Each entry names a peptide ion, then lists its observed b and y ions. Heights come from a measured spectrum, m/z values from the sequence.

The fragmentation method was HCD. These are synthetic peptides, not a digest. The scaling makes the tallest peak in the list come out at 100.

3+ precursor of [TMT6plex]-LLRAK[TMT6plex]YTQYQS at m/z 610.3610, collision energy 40
106.050, 28 y1
234.108, 20 y2
306.723, 18 b3++
342.242, 7 b4++
343.254, 54 b1
397.172, 5 y3
456.338, 20 b2
520.871, 12 b5++
602.403, 18 b6++
612.439, 7 b3
652.926, 68 b7++
683.477, 14 b4
716.956, 100 b8++
743.914, 8 y10++
798.487, 23 b9++

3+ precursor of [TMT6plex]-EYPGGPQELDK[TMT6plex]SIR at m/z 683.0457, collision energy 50
175.119, 61 y1
288.203, 5 y2
359.213, 100 b1
366.750, 7 y4++
375.235, 6 y3
480.806, 1 y6++
522.276, 60 b2
545.327, 8 y7++
619.329, 6 b3
676.350, 19 b4
732.493, 13 y4
733.372, 32 b5
847.520, 3 y5
958.483, 2 b7
960.604, 3 y6
1087.526, 1 b8
1089.646, 2 y7
1314.758, 1 y9
1428.801, 2 y11

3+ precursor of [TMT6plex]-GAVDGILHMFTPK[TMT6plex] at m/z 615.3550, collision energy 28
358.229, 1 b2
376.276, 8 y1
457.297, 1 b3
473.328, 74 y2
495.276, 28 y6++
496.790, 100 b8++
551.818, 4 y7++
562.310, 41 b9++
572.324, 14 b4
574.376, 28 y3
629.346, 9 b5
635.844, 16 b10++
686.368, 10 b11++
721.445, 36 y4
742.430, 17 b6
852.485, 18 y5
855.514, 29 b7
989.544, 3 y6
992.573, 1 b8

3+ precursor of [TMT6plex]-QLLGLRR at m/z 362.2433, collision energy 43
175.119, 58 y1
222.656, 1 y3++
251.166, 3 y4++
307.708, 3 y5++
358.229, 100 b1
364.250, 4 y6++
471.313, 20 b2
501.326, 4 y4
584.397, 2 b3
614.410, 3 y5
641.418, 3 b4
727.494, 1 y6

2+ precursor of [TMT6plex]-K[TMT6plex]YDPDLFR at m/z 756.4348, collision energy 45
175.119, 100 y1
322.187, 7 y2
435.271, 71 y3
539.303, 20 b5++
550.298, 4 y4
587.428, 19 b1
647.351, 79 y5
750.491, 5 b2
865.518, 21 b3
1077.598, 6 b5

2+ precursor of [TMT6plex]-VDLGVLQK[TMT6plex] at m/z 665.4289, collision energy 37
329.239, 29 b1
376.276, 40 y1
444.266, 100 b2
504.334, 37 y2
557.350, 20 b3
614.371, 39 b4
617.418, 42 y3
713.440, 45 b5
716.487, 11 y4
773.508, 36 y5
826.524, 28 b6
886.592, 45 y6
954.582, 20 b7
1001.619, 35 y7

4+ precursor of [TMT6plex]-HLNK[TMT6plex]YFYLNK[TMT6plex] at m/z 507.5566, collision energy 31
245.663, 2 y2++
297.682, 14 b3++
302.205, 3 y3++
317.876, 53 b4+++
367.229, 9 b1
372.231, 74 b5+++
376.276, 26 y1
421.253, 41 b6+++
475.608, 9 b7+++
476.311, 28 b4++
480.313, 3 b2
490.319, 100 y2
557.842, 45 b5++
603.403, 48 y3
631.377, 80 b6++
712.908, 55 b7++
717.431, 1 y7++
766.466, 26 y4
769.450, 5 b8++
913.534, 6 y5
1076.598, 1 y6